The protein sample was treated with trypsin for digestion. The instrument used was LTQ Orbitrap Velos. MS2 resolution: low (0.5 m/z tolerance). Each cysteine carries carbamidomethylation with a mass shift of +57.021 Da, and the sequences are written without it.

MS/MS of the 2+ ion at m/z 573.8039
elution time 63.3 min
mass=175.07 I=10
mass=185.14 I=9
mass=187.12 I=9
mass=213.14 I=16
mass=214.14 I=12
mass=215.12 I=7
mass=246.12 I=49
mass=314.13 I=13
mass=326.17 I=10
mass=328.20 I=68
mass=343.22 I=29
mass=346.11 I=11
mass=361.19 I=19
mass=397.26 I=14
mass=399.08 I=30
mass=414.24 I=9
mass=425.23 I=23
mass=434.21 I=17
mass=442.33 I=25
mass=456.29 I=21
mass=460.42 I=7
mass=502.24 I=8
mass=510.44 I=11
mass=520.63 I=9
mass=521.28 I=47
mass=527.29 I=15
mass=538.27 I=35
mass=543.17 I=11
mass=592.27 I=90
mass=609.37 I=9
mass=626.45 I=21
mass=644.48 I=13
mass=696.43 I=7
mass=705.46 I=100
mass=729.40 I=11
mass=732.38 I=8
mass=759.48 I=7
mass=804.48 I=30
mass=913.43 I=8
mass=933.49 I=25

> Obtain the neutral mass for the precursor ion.
1145.593 Da, obtained as 2 × (m/z − 1.00728).

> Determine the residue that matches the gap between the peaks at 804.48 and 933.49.
The gap amounts to 129.01; the matching residue is glutamate (E) at residue mass 129.04.

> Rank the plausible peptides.
1. VNEVIASCVR, 99%

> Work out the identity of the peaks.
175.07: y1
434.21: y3
521.28: y4
592.27: y5
705.46: y6
804.48: y7
933.49: y8
214.14: b2
343.22: b3
442.33: b4
626.45: b6
326.17: b3-NH3
425.23: b4-NH3
538.27: b5-NH3
609.37: b6-NH3
696.43: b7-NH3
414.24: a4

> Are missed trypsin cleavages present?
Count: 0.

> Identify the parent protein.
PUF1, putative (CGC20_29890, A0A504XGZ9), residues 60 to 69.